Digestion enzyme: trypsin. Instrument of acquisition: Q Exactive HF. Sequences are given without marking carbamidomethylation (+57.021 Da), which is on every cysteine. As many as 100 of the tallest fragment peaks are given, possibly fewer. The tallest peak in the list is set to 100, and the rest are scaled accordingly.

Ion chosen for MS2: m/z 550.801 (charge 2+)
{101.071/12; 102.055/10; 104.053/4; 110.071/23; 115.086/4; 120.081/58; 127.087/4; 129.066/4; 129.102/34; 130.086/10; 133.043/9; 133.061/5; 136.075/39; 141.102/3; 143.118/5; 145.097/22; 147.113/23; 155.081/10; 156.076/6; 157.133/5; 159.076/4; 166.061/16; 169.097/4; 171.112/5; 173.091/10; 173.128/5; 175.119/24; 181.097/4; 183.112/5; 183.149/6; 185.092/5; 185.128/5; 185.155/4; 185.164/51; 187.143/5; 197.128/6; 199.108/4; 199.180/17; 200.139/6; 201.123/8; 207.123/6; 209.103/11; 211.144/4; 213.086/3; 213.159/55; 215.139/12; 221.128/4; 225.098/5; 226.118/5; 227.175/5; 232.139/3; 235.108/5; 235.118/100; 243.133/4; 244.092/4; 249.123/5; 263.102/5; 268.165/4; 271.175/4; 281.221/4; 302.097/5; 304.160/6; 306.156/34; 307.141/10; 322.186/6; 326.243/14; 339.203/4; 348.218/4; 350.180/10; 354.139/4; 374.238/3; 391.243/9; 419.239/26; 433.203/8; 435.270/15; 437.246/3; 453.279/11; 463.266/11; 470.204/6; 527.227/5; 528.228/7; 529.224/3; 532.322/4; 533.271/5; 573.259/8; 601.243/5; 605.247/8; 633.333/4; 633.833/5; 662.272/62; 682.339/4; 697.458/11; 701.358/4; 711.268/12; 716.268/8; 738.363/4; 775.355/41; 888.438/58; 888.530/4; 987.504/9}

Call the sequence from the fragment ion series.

From precursor m/z 550.801 and charge 2+, the neutral mass comes to 1099.587 Da.

y ladder, starting at 19.018 for water plus a proton, read from the C-terminus:
y1 175.119: +156.101 = R
y2 304.160: +129.041 = E
y3 433.203: +129.043 = E
y5 605.247: +172.044 = a gap consistent with D + G
y6 662.272: +57.025 = G
y7 775.355: +113.083 = L/I
y8 888.438: +113.083 = L/I
y9 987.504: +99.066 = V
Last y -> MH+ (whole peptide): 113.09 = L/I

b ladder as read from the N-terminus, with a proton (1.007) as the base:
b2 213.159: +212.152 = a gap consistent with L/I + V
b3 326.243: +113.084 = L/I

What the steps support is LVLLG[gap 172.044]EER; they leave the rest open. L is written for L/I.

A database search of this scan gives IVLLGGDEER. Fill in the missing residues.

GD accounts for the 172.044 gap (calc. 172.048).
Peptide mass: 1099.587 Da (calculated).

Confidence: 99%
Fragment ions:
E immonium	102.055
y1	175.119
a2	185.164
b2	213.159
internal GDE	302.097
y2	304.160
b3	326.243
y3	433.203
y5	605.247
y6	662.272
y7	775.355
y8	888.438
y9	987.504